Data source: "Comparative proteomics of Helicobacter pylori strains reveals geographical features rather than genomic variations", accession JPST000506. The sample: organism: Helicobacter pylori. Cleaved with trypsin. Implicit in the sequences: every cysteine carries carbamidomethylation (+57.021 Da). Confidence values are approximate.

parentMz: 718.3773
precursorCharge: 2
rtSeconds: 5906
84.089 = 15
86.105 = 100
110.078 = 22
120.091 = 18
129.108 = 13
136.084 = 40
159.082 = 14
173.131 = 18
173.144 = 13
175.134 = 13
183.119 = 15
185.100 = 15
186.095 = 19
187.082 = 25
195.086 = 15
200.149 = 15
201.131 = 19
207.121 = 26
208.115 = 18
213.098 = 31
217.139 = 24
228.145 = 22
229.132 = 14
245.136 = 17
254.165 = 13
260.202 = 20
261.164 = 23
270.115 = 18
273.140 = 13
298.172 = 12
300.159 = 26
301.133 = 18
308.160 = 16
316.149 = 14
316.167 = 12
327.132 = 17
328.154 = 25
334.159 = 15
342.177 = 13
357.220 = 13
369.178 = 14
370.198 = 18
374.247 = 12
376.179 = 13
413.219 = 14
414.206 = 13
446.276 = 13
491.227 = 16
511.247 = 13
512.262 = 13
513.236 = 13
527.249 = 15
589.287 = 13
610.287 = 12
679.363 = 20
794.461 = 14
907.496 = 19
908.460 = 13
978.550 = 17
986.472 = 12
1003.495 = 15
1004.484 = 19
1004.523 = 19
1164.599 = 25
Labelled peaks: y2 +IK 260.202; y3 +N 374.247; y6 +SFA 679.363; y8 +DL 907.496; y9 +A 978.550; y11 +DA 1164.599; b2 +AS 159.082; y1-H2O 129.108; y3-NH3 357.220; b4-H2O 369.178; b6-H2O 511.247
Best candidate: ASLDAADLSFANIK, probable
Elemental formula: C63H102N16O22; Precursor error: +3.2 ppm; Explained intensity: 15%; Backbone bonds with an ion: 7 of 13; Protein's organism: Helicobacter pylori; Stretches of unproven order: A1-S2, D4-A5, D7-L8, S9-A11, I13-K14